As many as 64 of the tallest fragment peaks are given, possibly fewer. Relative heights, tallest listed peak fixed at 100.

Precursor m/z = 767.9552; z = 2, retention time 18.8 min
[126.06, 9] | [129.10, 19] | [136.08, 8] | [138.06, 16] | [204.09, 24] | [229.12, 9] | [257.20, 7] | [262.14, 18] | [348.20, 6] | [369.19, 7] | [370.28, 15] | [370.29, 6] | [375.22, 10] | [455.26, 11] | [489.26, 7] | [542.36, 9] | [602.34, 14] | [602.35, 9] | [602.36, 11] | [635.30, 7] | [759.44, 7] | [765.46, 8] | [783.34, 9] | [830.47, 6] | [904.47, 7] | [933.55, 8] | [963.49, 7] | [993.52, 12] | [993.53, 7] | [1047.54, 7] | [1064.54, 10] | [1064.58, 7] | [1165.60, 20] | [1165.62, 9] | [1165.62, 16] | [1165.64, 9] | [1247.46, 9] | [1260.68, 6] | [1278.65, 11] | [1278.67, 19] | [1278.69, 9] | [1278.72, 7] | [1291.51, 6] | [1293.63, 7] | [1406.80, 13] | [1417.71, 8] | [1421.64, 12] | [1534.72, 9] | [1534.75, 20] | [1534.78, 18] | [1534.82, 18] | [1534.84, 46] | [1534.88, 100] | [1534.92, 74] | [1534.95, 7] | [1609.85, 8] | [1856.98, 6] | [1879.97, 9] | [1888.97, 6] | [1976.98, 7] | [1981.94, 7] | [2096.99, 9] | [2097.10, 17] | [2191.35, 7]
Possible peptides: {"KKLTAYLDLNLDK": "probable"}
Formula: C70H119N17O21; Calculated monoisotopic mass: 1533.8766 Da; Precursor error: +12.5 ppm; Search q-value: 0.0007; Protein: Integral membrane protein 2B (ITM2B, Q9Y287); Residues: 151-163; Species: Homo sapiens; Residues whose order the peaks leave open: L7-D8, D12-K13
Annotated peaks:
[126.06, 9] (?) | [129.10, 19] (?) | [136.08, 8] (imm. Y) | [138.06, 16] (?) | [204.09, 24] (?) | [229.12, 9] (?) | [257.20, 7] (?) | [262.14, 18] (y2) | [348.20, 6] (?) | [369.19, 7] (?) | [370.28, 15] (b3) | [370.29, 6] (?) | [375.22, 10] (y3) | [455.26, 11] (?) | [489.26, 7] (y4) | [542.36, 9] (b5) | [602.34, 14] (?) | [602.35, 9] (y5) | [602.36, 11] (?) | [635.30, 7] (?) | [759.44, 7] (prec-NH3 2+) | [765.46, 8] (?) | [783.34, 9] (?) | [830.47, 6] (y7) | [904.47, 7] (?) | [933.55, 8] (b8) | [963.49, 7] (?) | [993.52, 12] (?) | [993.53, 7] (y8) | [1047.54, 7] (y9-NH3) | [1064.54, 10] (?) | [1064.58, 7] (y9) | [1165.60, 20] (?) | [1165.62, 9] (y10) | [1165.62, 16] (?) | [1165.64, 9] (?) | [1247.46, 9] (?) | [1260.68, 6] (y11-H2O) | [1278.65, 11] (?) | [1278.67, 19] (?) | [1278.69, 9] (y11) | [1278.72, 7] (?) | [1291.51, 6] (?) | [1293.63, 7] (?) | [1406.80, 13] (y12) | [1417.71, 8] (?) | [1421.64, 12] (?) | [1534.72, 9] (?) | [1534.75, 20] (?) | [1534.78, 18] (?) | [1534.82, 18] (?) | [1534.84, 46] (?) | [1534.88, 100] (prec) | [1534.92, 74] (?) | [1534.95, 7] (?) | [1609.85, 8] (?) | [1856.98, 6] (?) | [1879.97, 9] (?) | [1888.97, 6] (?) | [1976.98, 7] (?) | [1981.94, 7] (?) | [2096.99, 9] (?) | [2097.10, 17] (?) | [2191.35, 7] (?)

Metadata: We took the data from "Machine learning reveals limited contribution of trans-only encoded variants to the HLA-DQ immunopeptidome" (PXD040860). The sample derives from Homo sapiens. Experimental condition: run type: fraction series; strain: IHW09084; material: HLA-homozygous B lymphoblastoid cells; medium: RPMI with 15% fetal bovine serum and sodium pyruvate; extract: HLA-DQ-bound peptides (SPVL3 antibody affinity eluate); fraction: RP-HPLC fraction 21. The peptides under study were measured in the absence of a protease digestion step. Measurements were performed with TripleTOF 5600 as the instrument.